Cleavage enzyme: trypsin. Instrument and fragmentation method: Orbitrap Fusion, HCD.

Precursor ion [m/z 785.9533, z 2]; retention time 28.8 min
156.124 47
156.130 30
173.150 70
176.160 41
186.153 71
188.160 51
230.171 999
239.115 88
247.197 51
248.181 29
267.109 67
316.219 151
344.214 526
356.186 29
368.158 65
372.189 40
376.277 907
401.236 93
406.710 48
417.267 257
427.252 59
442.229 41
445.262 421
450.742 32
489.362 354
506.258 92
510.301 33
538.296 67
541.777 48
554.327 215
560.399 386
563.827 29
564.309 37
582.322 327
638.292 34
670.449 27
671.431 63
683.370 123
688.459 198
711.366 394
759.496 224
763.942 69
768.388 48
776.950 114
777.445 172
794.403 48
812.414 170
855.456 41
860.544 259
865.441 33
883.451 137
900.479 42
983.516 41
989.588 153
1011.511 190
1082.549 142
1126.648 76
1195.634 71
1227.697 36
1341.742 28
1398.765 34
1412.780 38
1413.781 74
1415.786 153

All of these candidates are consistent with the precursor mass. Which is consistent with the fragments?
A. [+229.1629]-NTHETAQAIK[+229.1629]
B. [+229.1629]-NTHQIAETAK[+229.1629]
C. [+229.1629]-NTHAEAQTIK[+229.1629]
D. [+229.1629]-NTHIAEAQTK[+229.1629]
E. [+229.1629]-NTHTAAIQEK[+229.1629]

Choice A ([+229.1629]-NTHETAQAIK[+229.1629]).

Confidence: almost certain, 99%
Peak identities:
230.171 → cleaved tag
239.115 → int TH
267.109 → int HE
316.219 → a1
344.214 → b1
368.158 → int THE
372.189 → int TAQA
376.277 → y1
406.710 → b5^2
417.267 → a2
427.252 → b2-18
442.229 → b6^2
445.262 → b2
489.362 → y2
506.258 → b7^2
541.777 → b8^2
554.327 → a3
560.399 → y3
563.827 → y8^2
564.309 → b3-18
582.322 → b3
670.449 → y4-18
671.431 → y4-17
683.370 → a4
688.459 → y4
711.366 → b4
759.496 → y5
776.950 → prec-18^2
777.445 → prec-17^2
794.403 → b5-18
812.414 → b5
855.456 → a6
860.544 → y6
865.441 → b6-18
883.451 → b6
983.516 → a7
989.588 → y7
1011.511 → b7
1082.549 → b8
1126.648 → y8
1195.634 → b9
1227.697 → y9